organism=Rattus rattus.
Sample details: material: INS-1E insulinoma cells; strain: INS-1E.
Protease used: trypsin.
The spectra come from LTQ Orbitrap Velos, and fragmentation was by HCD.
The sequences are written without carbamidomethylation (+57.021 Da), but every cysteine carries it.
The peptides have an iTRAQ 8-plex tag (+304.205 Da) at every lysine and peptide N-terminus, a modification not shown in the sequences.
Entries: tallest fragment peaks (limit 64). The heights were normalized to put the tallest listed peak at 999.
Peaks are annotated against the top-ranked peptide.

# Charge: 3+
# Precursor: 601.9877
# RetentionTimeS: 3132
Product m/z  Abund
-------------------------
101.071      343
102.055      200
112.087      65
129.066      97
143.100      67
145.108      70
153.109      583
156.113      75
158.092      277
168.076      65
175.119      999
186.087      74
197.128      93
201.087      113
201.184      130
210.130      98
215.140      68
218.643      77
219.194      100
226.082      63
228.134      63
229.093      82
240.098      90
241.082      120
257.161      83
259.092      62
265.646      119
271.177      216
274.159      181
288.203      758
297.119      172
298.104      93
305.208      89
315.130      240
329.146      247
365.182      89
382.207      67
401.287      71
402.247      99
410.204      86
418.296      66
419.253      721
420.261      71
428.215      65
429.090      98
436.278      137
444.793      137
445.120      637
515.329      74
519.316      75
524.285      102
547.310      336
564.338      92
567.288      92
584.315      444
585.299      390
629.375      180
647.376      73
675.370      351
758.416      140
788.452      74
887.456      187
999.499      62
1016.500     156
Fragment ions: Q immonium = 101.071, E immonium = 102.055, R-NH3 immonium = 112.087, y1-NH3+ = 158.092, y1+ = 175.119, internal NL = 228.134, internal NN = 229.093, internal EE-H2O = 241.082, internal EE = 259.092, y2-NH3+ = 271.177, y2+ = 288.203, intact tag = 305.208, y3+ = 401.287, b1+ = 419.253, b1+ 13C = 420.261, y4+ = 515.329, a2+ = 519.316, b2+ = 547.310, y5+ = 629.375, a3+ = 647.376, b3+ = 675.370, y6+ = 758.416, b4+ = 788.452, y7+ = 887.456, y8+ = 1016.500
Suggested sequence: NQQLEEENNLLR (0.99)
Mods: only the fixed ones
Elemental formula: C68[13C]7H126N23[15N]O27
Precursor error: -0.9 ppm
Bond coverage: 11 of 11
Neutral mass: 1802.941 Da